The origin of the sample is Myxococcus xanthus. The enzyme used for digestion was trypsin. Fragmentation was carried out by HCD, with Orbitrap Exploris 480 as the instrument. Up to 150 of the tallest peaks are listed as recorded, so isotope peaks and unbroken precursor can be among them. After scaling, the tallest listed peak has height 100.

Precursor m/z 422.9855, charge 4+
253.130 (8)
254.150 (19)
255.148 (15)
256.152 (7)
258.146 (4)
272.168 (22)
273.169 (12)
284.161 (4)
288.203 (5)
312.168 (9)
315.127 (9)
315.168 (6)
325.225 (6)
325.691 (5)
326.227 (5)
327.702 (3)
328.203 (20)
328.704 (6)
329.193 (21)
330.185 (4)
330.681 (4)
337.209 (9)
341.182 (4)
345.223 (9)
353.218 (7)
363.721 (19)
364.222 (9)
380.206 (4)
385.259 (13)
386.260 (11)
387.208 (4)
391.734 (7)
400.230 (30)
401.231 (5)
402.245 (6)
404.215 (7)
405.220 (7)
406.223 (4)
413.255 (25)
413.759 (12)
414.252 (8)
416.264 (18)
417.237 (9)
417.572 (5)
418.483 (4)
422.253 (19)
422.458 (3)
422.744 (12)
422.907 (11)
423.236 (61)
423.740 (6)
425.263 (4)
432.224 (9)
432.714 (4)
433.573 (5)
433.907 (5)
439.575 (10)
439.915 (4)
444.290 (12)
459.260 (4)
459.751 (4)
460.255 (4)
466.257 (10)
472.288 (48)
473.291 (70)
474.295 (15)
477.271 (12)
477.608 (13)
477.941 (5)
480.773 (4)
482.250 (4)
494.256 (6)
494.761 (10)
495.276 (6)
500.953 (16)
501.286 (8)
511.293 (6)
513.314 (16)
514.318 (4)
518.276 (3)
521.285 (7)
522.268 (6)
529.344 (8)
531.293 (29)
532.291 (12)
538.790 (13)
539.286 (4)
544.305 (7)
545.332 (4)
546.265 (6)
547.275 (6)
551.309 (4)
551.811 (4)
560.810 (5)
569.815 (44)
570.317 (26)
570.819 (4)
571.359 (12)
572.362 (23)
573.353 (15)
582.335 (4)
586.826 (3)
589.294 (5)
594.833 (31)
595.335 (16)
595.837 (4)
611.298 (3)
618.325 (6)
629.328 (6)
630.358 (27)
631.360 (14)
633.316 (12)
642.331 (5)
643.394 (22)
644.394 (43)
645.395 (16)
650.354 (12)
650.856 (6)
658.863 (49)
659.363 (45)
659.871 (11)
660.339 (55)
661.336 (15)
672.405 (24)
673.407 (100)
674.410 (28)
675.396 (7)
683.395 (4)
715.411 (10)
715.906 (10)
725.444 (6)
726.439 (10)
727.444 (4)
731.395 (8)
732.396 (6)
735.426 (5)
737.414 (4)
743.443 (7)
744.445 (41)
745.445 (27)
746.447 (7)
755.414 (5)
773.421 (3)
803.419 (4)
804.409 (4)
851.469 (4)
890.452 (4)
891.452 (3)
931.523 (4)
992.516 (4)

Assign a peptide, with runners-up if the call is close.
1. STALQTRPPSHLAPGR: 0.99

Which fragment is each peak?
y3-NH3+ (312.168) | y6++ (325.691) | y3+ (329.193) | y4+ (400.230) | y4+ M+1 (401.231) | precursor-H2O++++ (418.483) | y12+++ (439.575) | y9++ (466.257) | y13+++ (477.271) | y13+++ M+1 (477.608) | y13+++ M+2 (477.941) | y14+++ (500.953) | y14+++ M+1 (501.286) | y5+ (513.314) | y5+ M+1 (514.318) | y10++ (544.305) | y11++ (594.833) | y11++ M+1 (595.335) | y11++ M+2 (595.837) | y12-NH3++ (650.354) | y12-NH3++ M+1 (650.856) | y12++ (658.863) | y12++ M+1 (659.363) | y13++ (715.411) | y7+ (737.414) | y9+ (931.523)

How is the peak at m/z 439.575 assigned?
Assignment for m/z 439.575: y12+++, i.e. the last 12 residues (QTRPPSHLAPGR), charge 3+.

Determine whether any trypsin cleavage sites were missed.
The peptide contains none.

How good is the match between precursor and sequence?
We calculate m/z 422.9852, so the error is +0.6 ppm.